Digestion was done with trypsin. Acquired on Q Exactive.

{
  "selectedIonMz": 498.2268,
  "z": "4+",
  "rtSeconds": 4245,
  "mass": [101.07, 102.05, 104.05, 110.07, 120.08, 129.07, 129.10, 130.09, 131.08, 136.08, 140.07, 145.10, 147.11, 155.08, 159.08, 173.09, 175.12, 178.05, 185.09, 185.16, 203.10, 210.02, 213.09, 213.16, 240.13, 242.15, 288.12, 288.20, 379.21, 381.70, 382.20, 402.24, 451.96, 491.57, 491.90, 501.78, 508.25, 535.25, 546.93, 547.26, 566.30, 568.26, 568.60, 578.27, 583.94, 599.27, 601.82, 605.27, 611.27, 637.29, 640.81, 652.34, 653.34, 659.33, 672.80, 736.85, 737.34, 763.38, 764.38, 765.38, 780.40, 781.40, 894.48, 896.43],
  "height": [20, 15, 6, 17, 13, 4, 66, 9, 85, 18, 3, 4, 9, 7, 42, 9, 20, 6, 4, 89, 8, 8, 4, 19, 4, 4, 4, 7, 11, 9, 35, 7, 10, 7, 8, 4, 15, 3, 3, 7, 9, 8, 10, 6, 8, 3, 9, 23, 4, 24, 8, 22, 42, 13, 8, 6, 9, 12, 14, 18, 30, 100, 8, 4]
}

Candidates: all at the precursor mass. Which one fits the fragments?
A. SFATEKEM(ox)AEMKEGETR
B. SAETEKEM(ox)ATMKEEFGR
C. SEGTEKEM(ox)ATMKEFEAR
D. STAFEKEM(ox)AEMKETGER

B fits best.

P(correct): 0.90
Also possible: SAETEKEMATM(ox)KEEFGR (0.05)
Peak annotations for the leading candidate: 175.12 [y1], 379.21 [y3], 508.25 [y4], 637.29 [y5], 765.38 [y6], 896.43 [y7], 672.80 [y11 2+], 736.85 [y12 2+], 491.57 [y12 3+], 568.26 [y14 3+], 611.27 [y15 3+], 159.08 [b2], 288.12 [b3], 599.27 [y10-H2O 2+], 131.08 [a2], 102.05 [imm. E], 104.05 [imm. M], 120.08 [imm. F], 491.90 [y12 3+ isotope], 568.60 [y14 3+ isotope], 737.34 [y12 2+ isotope]